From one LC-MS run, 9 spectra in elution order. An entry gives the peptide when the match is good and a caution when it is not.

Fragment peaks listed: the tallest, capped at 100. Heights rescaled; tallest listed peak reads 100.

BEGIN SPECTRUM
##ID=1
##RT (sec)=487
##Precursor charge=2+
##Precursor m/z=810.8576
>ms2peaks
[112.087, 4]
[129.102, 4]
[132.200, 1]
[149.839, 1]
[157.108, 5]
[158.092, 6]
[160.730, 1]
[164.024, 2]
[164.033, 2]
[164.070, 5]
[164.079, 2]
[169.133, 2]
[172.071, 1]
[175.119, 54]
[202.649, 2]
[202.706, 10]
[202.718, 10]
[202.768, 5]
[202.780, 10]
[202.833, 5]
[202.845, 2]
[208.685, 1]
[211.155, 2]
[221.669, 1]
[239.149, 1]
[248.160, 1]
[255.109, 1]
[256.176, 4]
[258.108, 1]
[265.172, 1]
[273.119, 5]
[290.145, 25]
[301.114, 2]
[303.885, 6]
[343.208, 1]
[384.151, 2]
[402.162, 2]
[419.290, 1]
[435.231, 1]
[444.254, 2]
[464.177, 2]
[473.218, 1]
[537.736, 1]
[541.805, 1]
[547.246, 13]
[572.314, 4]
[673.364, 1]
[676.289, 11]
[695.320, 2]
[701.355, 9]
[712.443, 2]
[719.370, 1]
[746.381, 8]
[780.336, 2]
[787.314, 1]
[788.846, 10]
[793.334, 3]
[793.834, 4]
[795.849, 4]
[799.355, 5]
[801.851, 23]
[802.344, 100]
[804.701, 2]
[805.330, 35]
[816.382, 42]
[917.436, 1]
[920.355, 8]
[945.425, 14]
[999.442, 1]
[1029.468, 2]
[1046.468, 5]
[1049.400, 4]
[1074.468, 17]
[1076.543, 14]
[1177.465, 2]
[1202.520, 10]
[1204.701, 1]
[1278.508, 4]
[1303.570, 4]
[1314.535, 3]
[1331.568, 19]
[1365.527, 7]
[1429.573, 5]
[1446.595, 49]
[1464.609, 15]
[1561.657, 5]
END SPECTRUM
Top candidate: RVSTQEDEEQEN[Deamidated]R
How sure: almost certain
Ion assignments:
imm R-NH3	112.087
y1-H2O	157.108
y1-NH3	158.092
y1	175.119
b2-NH3	239.149
b2	256.176
int QE	258.108
y2-NH3	273.119
y2	290.145
b3	343.208
y3-NH3	402.162
b4	444.254
b8²⁺	473.218
b9²⁺	537.736
y4	547.246
b5	572.314
a6	673.364
y5	676.289
b6	701.355
y6-H2O	787.314
b7-NH3	799.355
prec-H2O²⁺	801.851
prec-NH3²⁺	802.344
y6	805.330
b7	816.382
a8	917.436
y7	920.355
b8	945.425
a9	1046.468
y8	1049.400
b9	1074.468
y9	1177.465
b10	1202.520
y10	1278.508
a11	1303.570
b11-NH3	1314.535
b11	1331.568
y11	1365.527
b12-NH3	1429.573
b12	1446.595
y12	1464.609

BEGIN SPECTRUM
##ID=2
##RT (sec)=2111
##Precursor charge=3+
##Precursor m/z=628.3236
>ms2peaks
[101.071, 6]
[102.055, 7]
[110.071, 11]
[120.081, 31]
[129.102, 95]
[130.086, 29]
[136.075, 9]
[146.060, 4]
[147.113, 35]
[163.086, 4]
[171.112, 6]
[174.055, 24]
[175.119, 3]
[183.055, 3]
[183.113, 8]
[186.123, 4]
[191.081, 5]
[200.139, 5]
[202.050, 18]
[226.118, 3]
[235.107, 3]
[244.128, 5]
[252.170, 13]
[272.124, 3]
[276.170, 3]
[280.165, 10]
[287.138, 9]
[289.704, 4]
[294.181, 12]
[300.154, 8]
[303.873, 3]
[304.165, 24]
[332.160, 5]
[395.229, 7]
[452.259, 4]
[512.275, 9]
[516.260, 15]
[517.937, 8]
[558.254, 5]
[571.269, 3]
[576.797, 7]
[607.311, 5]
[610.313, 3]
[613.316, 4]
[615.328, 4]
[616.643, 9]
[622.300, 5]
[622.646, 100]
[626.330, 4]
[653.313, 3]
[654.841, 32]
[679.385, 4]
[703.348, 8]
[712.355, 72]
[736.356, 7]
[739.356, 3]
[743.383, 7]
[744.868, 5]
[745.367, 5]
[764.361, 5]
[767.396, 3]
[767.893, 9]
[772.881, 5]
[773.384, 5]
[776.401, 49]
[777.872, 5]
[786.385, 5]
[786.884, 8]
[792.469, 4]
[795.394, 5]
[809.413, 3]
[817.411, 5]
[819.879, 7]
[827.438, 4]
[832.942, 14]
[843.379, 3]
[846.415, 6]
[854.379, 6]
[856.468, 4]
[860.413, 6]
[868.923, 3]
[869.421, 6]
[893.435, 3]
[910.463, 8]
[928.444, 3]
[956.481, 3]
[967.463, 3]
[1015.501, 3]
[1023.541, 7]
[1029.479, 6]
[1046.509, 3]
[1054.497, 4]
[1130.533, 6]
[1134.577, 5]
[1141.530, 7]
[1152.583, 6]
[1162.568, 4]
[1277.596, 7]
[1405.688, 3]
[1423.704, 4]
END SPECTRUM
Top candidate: W[Dioxidation]LKDGVELTREETFK
How sure: highly likely
Ion assignments:
imm E	102.055
imm F	120.081
y1-H2O	129.102
y1-NH3	130.086
y1	147.113
a1	191.081
int KD	244.128
int DGV	272.124
y2-H2O	276.170
y2	294.181
a2	304.165
b2	332.160
y3	395.229
y8²⁺	512.275
y13³⁺	517.937
b4-NH3	558.254
y9²⁺	576.797
b10-NH3²⁺	607.311
prec-NH3³⁺	622.646
y10²⁺	626.330
y5	653.313
y11²⁺	654.841
y12-H2O²⁺	703.348
y12²⁺	712.355
b12-NH3²⁺	736.356
b12²⁺	744.868
b12²⁺ iso1	745.367
y13-H2O²⁺	767.396
y13-NH3²⁺	767.893
y13²⁺	776.401
b13-H2O²⁺	786.385
b13-NH3²⁺	786.884
b13²⁺	795.394
y6	809.413
y14²⁺	832.942
b7-NH3	843.379
b7	860.413
b14²⁺	868.923
b14²⁺ iso1	869.421
y7-NH3	893.435
y7	910.463
y8	1023.541
y9-H2O	1134.577
y9	1152.583
y12-H2O	1405.688
y12	1423.704

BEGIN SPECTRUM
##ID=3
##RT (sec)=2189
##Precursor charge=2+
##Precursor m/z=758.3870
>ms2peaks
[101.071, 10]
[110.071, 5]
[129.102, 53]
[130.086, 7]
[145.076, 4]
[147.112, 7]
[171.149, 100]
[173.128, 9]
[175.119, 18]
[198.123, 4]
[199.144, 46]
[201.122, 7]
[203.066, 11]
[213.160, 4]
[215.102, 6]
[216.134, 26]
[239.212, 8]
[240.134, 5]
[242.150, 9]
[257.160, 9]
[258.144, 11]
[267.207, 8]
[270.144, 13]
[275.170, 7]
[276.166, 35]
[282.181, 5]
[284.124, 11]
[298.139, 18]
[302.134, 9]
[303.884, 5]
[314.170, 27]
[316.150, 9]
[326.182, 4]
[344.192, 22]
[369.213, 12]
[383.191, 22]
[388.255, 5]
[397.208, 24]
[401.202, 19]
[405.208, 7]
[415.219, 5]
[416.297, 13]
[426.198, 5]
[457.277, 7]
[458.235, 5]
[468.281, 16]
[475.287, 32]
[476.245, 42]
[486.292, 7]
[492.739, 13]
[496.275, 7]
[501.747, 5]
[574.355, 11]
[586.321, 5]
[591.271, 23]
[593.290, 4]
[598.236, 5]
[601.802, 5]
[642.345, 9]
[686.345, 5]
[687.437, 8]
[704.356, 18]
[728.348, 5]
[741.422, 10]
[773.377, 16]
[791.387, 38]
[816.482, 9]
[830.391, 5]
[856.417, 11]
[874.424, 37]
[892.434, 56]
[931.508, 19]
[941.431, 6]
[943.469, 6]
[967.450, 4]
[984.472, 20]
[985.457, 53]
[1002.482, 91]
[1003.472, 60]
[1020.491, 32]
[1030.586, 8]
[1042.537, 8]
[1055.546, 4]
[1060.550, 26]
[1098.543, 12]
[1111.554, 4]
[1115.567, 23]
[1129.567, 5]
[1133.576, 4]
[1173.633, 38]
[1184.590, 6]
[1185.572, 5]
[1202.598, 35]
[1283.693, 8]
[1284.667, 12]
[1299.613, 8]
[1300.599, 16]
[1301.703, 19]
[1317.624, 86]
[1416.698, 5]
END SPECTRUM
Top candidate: VVDSLQT[Dehydrated]SLDAETR
How sure: more likely than not
Lower-ranked matches: VVDSLQTS[Dehydrated]LDAETR (less likely)
Ion assignments, assuming the first:
imm Q	101.071
a2	171.149
int SL-CO	173.128
y1	175.119
b2	199.144
int SL	201.122
int DS	203.066
int VD	215.102
int LQ	242.150
y2	276.166
int VDS-H2O	284.124
int DSL-H2O	298.139
int VDS	302.134
b3	314.170
int DSL	316.150
b4-H2O	383.191
b4	401.202
y3	405.208
int VDSL	415.219
y4-H2O	458.235
y4	476.245
y9-H2O²⁺	492.739
b5-H2O	496.275
y9²⁺	501.747
y5	591.271
y11-NH3²⁺	593.290
y11²⁺	601.802
b6	642.345
y6-H2O	686.345
y6	704.356
y7-H2O	773.377
y7	791.387
y8-H2O	856.417
y8	874.424
y9-H2O	984.472
y9-NH3	985.457
y9	1002.482
y10-NH3	1098.543
b11	1111.554
y10	1115.567
y11-H2O	1184.590
y11-NH3	1185.572
y11	1202.598
y12-H2O	1299.613
y12-NH3	1300.599
y12	1317.624
y13	1416.698

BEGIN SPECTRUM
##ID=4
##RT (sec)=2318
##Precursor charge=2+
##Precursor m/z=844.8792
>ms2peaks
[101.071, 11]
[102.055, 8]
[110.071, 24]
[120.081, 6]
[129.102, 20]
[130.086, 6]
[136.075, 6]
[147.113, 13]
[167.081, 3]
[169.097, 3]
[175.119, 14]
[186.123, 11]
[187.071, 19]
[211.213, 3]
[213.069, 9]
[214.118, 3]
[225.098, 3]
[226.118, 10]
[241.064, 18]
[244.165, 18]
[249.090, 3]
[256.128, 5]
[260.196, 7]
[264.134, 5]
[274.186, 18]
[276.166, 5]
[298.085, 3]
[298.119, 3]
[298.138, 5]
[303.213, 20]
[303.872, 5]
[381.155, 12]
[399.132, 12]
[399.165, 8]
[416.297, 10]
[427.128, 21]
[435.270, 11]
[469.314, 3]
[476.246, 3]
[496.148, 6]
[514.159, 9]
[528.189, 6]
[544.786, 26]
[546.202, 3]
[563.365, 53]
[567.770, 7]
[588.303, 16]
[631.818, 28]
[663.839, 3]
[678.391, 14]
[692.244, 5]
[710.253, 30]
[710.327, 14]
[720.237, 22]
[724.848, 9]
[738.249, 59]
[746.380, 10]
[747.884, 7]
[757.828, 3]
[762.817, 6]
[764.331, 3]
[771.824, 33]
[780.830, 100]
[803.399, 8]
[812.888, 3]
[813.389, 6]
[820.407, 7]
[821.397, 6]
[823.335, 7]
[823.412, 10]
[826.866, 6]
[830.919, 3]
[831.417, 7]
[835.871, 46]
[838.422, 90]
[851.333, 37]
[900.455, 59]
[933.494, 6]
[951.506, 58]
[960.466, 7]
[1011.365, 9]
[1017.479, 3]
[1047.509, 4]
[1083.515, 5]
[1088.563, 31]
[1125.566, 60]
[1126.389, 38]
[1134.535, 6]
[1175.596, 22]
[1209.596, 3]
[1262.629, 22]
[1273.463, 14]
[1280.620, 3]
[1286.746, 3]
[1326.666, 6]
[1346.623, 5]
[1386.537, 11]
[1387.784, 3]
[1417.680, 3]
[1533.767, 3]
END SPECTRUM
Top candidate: C[Pyro-carbamidomethyl]PGESSHIC[Carbamidomethyl]DFIRK
How sure: more likely than not
Ion assignments:
imm E	102.055
imm H	110.071
imm F	120.081
y1-H2O	129.102
y1-NH3	130.086
y1	147.113
int GE	187.071
a2	213.069
int SH	225.098
b2	241.064
b3	298.085
y2	303.213
a4	399.132
y3	416.297
b4	427.128
b5-H2O	496.148
b5	514.159
y8²⁺	544.786
y4	563.365
y9²⁺	588.303
y10²⁺	631.818
y5	678.391
a7	710.253
b7-H2O	720.237
y12²⁺	724.848
b7	738.249
b13-H2O²⁺	762.817
b13²⁺	771.824
y6-H2O	820.407
y6-NH3	821.397
a8	823.335
prec-H2O²⁺	835.871
y6	838.422
b8	851.333
y7-H2O	933.494
y7	951.506
b9	1011.365
y8	1088.563
b10	1126.389
y9	1175.596
y10	1262.629
b11	1273.463
b12	1386.537

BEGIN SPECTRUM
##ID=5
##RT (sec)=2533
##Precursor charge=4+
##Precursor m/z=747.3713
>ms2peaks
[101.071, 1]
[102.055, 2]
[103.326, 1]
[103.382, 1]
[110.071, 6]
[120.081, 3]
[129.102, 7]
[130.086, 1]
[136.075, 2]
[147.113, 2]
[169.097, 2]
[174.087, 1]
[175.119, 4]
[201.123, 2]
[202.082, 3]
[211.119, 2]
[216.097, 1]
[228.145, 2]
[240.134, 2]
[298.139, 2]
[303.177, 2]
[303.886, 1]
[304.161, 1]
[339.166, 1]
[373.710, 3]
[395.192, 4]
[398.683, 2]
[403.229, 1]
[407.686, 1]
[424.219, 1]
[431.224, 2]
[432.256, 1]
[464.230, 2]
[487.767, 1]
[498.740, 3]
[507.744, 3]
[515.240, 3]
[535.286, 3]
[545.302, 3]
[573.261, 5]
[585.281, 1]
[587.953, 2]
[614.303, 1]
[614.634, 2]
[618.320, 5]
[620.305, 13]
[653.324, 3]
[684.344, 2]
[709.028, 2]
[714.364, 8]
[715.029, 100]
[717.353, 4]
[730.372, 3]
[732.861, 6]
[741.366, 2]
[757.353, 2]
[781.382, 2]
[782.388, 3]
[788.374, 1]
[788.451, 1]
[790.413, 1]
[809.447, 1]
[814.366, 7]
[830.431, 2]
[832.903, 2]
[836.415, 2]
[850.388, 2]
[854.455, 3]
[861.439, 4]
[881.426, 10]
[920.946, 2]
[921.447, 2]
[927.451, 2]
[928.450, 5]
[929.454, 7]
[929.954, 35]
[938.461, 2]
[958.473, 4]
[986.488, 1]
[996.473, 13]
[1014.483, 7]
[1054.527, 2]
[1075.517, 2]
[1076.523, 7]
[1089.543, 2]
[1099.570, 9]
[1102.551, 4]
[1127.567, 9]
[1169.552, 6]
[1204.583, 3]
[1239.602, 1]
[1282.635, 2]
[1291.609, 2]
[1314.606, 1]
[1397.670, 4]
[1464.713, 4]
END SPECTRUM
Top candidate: TRDEAPSGLSLPPAEPAGHSGQLGDLEGAR isolated at M+1
How sure: almost certain
Ion assignments:
imm Q	101.071
imm E	102.055
imm H	110.071
y1	175.119
y2-H2O	228.145
int EAP	298.139
y3	303.177
int PPAE	395.192
b8-H2O²⁺	398.683
b8²⁺	407.686
b9²⁺	464.230
b10-H2O²⁺	498.740
b10²⁺	507.744
y5	545.302
b5	573.261
y18³⁺	587.953
y12²⁺	620.305
y7	717.353
y15²⁺	732.861
y16-H2O²⁺	788.374
b8	814.366
y8	830.431
y17²⁺	832.903
b17-H2O²⁺	836.415
y18²⁺	881.426
y19-H2O²⁺	920.946
y19-NH3²⁺	921.447
b9	927.451
b9 iso1	928.450
y19²⁺	929.954
y20²⁺	986.488
b10-H2O	996.473
b10	1014.483
a11	1099.570
y11	1102.551
b11	1127.567
y12	1239.602
b29-NH3²⁺	1397.670
y15	1464.713

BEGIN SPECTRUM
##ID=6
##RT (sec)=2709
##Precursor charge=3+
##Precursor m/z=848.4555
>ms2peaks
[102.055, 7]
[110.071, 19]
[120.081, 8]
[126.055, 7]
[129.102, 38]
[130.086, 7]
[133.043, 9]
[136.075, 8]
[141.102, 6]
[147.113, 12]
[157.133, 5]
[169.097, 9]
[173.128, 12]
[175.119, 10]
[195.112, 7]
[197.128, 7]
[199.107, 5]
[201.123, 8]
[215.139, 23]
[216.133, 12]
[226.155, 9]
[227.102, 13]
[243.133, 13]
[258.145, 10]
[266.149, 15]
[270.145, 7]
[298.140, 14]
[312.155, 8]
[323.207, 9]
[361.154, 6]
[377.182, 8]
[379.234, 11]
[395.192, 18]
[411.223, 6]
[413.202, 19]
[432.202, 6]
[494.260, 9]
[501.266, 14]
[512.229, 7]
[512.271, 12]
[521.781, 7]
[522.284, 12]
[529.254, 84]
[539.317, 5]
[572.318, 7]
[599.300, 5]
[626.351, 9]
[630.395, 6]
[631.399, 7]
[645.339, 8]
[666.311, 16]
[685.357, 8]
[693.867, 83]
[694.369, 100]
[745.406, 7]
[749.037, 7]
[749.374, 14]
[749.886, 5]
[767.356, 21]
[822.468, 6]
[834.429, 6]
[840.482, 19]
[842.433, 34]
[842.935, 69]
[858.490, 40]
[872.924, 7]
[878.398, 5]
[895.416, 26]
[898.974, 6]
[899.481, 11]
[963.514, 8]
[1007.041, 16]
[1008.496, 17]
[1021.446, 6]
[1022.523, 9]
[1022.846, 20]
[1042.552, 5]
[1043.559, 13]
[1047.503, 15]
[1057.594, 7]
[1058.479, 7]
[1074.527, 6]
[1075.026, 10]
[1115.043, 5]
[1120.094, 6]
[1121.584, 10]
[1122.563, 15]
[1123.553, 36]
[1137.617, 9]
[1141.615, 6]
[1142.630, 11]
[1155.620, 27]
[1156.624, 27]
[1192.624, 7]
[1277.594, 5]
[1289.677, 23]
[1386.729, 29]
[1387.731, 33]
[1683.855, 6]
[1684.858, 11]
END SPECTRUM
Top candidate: ELSTVSKLPAEPPALLQTHPPC[Carbamidomethyl]R isolated at M+2
How sure: almost certain
Ion assignments:
a1	102.055
imm H	110.071
imm C(cam)	133.043
int PA-CO	141.102
int PA	169.097
int LS-CO	173.128
y1	175.119
int PP	195.112
int EP-CO	199.107
int LS	201.123
a2	215.139
int SK	216.133
int EP	227.102
b2	243.133
int PPA	266.149
int PAE	298.140
b3-H2O	312.155
int PPAL	379.234
int PAEP	395.192
int LPAE	411.223
b4-H2O	413.202
y3	432.202
y4-NH3	512.229
b5-H2O	512.271
y4	529.254
b6-H2O	599.300
y11²⁺	645.339
y5	666.311
y12-NH3²⁺	685.357
y12²⁺	693.867
y12²⁺ iso1	694.369
b7	745.406
y13-H2O²⁺	749.374
y6	767.356
b8-H2O	840.482
y15²⁺	842.433
y15²⁺ iso1	842.935
b8	858.490
y7-NH3	878.398
y7	895.416
y16²⁺	898.974
y16²⁺ iso1	899.481
b19²⁺	1007.041
y8	1008.496
y9	1121.584
b11-H2O	1137.617
b11	1155.620
b11 iso1	1156.624
y10	1192.624
y11	1289.677
y12	1386.729
y12 iso1	1387.731
y15	1683.855
y15 iso1	1684.858

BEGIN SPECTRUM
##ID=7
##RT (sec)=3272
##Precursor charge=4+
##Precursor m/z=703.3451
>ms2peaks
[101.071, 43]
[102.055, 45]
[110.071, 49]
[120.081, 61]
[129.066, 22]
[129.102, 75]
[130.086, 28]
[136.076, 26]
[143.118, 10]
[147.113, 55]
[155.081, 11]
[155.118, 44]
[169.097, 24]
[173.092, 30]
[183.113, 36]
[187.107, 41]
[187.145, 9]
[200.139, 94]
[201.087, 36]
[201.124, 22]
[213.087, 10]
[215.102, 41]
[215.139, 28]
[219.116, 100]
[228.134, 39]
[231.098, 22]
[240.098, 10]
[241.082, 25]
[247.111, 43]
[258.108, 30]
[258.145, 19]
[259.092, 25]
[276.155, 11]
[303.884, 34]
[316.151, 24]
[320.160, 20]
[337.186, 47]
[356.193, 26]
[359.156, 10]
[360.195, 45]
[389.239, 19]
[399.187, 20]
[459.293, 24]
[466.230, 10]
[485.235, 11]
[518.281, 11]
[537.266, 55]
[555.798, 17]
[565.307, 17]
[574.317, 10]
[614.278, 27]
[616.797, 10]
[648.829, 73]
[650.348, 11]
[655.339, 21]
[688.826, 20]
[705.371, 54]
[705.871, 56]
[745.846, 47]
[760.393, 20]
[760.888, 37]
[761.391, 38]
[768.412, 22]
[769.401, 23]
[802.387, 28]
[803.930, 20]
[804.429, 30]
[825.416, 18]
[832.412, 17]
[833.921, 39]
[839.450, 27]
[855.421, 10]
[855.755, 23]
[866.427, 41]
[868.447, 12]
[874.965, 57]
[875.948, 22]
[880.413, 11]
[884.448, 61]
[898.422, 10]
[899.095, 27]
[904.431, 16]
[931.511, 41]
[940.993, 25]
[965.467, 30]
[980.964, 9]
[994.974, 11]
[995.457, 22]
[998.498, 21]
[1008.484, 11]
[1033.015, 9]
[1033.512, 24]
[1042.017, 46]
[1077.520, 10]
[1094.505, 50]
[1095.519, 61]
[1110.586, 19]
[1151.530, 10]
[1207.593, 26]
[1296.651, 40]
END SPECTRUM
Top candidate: VDTVNHLADELINSGHSDAATIAEW[Trp->Kynurenin]K
How sure: highly likely
Ion assignments:
imm E	102.055
imm H	110.071
y1-H2O	129.102
y1-NH3	130.086
y1	147.113
y2²⁺	169.097
a2	187.107
b2	215.102
int DAA	258.108
b3	316.151
y2-NH3	320.160
y2	337.186
int DAAT	359.156
y3	466.230
y4	537.266
y11²⁺	616.797
y5	650.348
y13²⁺	688.826
y14²⁺	745.846
b14²⁺	761.391
y15²⁺	802.387
y7-H2O	804.429
y23³⁺	832.412
y25³⁺	904.431
b9	965.467
y18²⁺	980.964
b19²⁺	994.974
y9	1008.484
y10-H2O	1077.520
b10	1094.505
y10	1095.519
b11	1207.593

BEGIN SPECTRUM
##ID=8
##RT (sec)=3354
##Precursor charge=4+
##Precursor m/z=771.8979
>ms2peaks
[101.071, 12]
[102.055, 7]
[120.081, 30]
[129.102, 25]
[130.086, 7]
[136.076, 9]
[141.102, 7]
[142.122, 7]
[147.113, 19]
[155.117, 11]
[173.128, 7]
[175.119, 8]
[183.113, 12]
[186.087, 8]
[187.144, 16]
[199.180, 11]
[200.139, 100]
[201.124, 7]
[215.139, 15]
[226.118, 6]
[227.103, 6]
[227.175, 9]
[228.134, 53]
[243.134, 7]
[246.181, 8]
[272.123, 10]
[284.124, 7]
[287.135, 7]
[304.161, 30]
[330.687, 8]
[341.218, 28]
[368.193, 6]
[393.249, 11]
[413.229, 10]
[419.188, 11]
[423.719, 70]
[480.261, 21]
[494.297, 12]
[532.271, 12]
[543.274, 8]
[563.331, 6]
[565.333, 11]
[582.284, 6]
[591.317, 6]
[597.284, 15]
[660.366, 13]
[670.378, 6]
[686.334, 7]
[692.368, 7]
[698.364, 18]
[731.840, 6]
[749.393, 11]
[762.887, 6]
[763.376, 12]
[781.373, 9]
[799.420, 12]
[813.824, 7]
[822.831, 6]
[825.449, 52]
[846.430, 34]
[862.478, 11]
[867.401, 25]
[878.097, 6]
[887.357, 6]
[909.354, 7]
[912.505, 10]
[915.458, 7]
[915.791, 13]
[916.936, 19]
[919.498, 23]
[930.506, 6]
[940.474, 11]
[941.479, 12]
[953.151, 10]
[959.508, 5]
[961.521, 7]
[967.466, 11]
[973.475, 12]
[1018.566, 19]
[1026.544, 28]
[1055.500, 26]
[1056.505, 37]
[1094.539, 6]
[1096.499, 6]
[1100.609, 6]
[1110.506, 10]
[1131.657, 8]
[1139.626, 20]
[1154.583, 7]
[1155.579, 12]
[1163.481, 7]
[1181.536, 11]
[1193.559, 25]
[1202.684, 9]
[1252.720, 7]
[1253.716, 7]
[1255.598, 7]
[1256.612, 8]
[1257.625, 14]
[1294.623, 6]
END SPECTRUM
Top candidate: no reliable match

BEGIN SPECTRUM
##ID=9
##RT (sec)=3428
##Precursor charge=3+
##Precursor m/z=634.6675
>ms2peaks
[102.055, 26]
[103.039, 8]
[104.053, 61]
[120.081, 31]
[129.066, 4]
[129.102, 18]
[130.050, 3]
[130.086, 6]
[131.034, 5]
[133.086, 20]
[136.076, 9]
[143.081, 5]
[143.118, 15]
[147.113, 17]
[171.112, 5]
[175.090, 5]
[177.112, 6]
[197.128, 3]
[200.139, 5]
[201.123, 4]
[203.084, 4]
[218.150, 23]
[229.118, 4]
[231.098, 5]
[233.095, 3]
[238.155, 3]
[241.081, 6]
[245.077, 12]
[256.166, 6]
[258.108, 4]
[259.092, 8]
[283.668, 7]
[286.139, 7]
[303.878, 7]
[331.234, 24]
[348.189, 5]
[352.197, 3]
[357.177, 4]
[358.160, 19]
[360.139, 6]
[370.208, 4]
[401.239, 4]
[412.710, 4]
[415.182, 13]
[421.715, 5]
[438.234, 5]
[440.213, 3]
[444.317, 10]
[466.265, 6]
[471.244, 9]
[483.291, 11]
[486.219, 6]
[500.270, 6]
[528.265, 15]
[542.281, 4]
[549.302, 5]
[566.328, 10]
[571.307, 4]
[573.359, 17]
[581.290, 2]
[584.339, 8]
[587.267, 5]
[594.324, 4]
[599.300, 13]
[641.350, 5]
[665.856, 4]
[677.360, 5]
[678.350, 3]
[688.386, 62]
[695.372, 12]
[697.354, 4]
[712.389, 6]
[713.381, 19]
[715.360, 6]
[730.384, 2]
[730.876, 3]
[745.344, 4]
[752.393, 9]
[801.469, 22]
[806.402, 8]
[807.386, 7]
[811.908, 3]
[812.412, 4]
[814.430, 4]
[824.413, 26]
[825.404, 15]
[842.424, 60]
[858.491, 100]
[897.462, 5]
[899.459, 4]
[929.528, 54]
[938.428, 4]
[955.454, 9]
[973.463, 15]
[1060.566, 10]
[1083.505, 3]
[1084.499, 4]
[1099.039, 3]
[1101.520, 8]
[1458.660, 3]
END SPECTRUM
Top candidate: [Formyl]-VKNLTEEMAGLDEIIAK
How sure: highly likely
Ion assignments:
imm E	102.055
imm M	104.053
int AG	129.066
y1-H2O	129.102
y1-NH3	130.086
int GL-CO	143.118
y1	147.113
int GL	171.112
int MA-CO	175.090
y2-H2O	200.139
y2-NH3	201.123
int MA	203.084
y2	218.150
int LD	229.118
int TE	231.098
b2-H2O	238.155
int EE-H2O	241.081
int DE	245.077
b2	256.166
int EE	259.092
b5-H2O²⁺	283.668
int GLD	286.139
y3	331.234
b6-H2O²⁺	348.189
b3-H2O	352.197
int AGLD	357.177
int LDE	358.160
int TEE	360.139
b3	370.208
y7²⁺	401.239
b7-H2O²⁺	412.710
int GLDE	415.182
b7²⁺	421.715
y4	444.317
b4-NH3	466.265
int LDEI	471.244
b4	483.291
b5-H2O	566.328
y5	573.359
b5	584.339
y6	688.386
b6-H2O	695.372
b6	713.381
y7	801.469
a7	814.430
b7-H2O	824.413
b7-NH3	825.404
b7	842.424
y8	858.491
y9	929.528
b8-H2O	955.454
b8	973.463
y10	1060.566
b10-H2O	1083.505
b10-NH3	1084.499
b10	1101.520

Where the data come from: Organism(s): Homo sapiens. Recorded for this sample: material: right atrium biopsy; clinical group: mitral valve regurgitation; fraction: 3. Digestion: trypsin. Note that the data were acquired on Q Exactive with HCD fragmentation.